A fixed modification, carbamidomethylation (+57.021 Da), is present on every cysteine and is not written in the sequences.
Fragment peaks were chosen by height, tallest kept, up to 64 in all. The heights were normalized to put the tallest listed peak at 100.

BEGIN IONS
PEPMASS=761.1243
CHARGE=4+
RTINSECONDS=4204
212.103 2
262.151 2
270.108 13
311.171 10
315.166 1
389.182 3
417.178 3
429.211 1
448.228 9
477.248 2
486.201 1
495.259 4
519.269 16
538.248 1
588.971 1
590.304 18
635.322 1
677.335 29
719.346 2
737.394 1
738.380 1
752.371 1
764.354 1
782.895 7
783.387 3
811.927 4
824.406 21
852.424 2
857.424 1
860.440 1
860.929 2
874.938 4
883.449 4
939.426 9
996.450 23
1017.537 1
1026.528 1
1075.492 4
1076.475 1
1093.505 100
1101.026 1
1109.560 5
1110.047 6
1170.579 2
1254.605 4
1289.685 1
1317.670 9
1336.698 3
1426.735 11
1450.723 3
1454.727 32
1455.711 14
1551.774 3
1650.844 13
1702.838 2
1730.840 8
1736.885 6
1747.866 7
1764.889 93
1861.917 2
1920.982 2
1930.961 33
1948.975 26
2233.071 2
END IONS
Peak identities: y10 = 1093.505 | b15 = 1764.889 | b17-H2O = 1930.961 | b12 = 1454.727 | y6 = 677.335 | b17 = 1948.975 | y9 = 996.450 | y7 = 824.406 | y5 = 590.304 | y4 = 519.269 | b14 = 1650.844 | PGD internal = 270.108 | a12 = 1426.735 | PVN internal = 311.171 | y3 = 448.228 | b11 = 1317.670 | y8 = 939.426 | b15-NH3 = 1747.866 | a15 = 1736.885 | y10-H2O = 1075.492 | PVNPS internal = 495.259 | b13 = 1551.774 | PGDF internal = 417.178 | a17 = 1920.982 | NP internal = 212.103 | b16 = 1861.917 | y2 = 262.151 | b12-NH3^2 = 719.346 | y10-NH3 = 1076.475 | b3 = 315.166 | b4 = 429.211 | y10-H2O^2 = 538.248 | b15^3 = 588.971 | b20-NH3^2 = 1101.026
ID: SINNPLNRFNFHPVNPSPGDFSAAWSR
Conf.: 99%
Mods: none | Molecular formula: C137H197N41O39 | Theoretical neutral mass: 3040.4692 Da | Share of listed intensity explained: 84% | Cleavages seen: 17 of 26 | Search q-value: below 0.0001 | Source protein: tyrosinase (SMACR_01459, A0A8S8ZTB1) | Position in protein: 256-282 | Species: Sordaria macrospora | Neutral mass: 3040.468 Da | Residues whose order the peaks leave open: S1-N3, P5-F11, S26-R27

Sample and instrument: Sample species: Sordaria macrospora. Conditions of this sample: strain: R19027 (wild type); genotype: wild type; genome: PRJNA391581; material: mycelium; time: 7 days; medium: BMM liquid medium; method: trypsin digestion, pH 8. enzyme=trypsin.